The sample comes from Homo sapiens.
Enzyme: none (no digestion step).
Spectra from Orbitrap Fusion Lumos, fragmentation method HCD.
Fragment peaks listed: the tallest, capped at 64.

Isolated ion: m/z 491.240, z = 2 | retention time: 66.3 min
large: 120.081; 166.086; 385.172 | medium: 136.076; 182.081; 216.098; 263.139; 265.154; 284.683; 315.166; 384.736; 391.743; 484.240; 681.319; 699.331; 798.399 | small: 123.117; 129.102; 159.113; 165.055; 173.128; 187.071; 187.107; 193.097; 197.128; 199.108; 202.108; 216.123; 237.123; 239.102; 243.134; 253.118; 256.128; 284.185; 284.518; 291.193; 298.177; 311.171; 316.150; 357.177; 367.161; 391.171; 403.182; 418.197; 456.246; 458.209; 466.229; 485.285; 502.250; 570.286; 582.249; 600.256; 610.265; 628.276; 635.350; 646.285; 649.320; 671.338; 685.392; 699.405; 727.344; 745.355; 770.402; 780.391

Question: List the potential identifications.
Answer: {"NPVM(ox)STVAF": "very strong"}

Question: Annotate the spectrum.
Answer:
120.081  F immonium
166.086  y1
237.123  y2
311.171  b3
458.209  b4
628.276  b6-H2O
646.285  b6
727.344  b7-H2O
745.355  b7

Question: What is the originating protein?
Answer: SWI/SNF complex subunit SMARCC1 (SMARCC1, Q92922), residues 693 to 701 (not unique: other genes encoding it, 1).